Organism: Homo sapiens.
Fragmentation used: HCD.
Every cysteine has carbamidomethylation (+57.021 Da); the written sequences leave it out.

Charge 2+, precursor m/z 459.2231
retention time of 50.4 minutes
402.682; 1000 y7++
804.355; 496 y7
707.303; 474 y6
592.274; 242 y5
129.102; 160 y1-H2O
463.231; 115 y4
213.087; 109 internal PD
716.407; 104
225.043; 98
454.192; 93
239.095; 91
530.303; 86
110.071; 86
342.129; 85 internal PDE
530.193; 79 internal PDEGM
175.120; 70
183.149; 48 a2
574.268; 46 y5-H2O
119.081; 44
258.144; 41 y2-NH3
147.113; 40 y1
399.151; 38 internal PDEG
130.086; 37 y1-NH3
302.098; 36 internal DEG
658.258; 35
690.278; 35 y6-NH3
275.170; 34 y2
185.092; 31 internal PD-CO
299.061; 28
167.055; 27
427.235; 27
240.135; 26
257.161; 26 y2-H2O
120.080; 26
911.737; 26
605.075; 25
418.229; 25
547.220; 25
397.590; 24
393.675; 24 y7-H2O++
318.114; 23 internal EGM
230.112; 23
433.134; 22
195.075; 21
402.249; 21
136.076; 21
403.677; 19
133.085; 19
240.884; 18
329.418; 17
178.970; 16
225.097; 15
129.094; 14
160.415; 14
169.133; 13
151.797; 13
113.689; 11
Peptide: LPDEGMQK, probability 99%
Calculated mass: 916.4324 Da
Precursor mass error: -0.8 ppm
Explained intensity: 72%
Bonds covered: 6 of 7
Organism: Homo sapiens
Neutral mass: 916.432 Da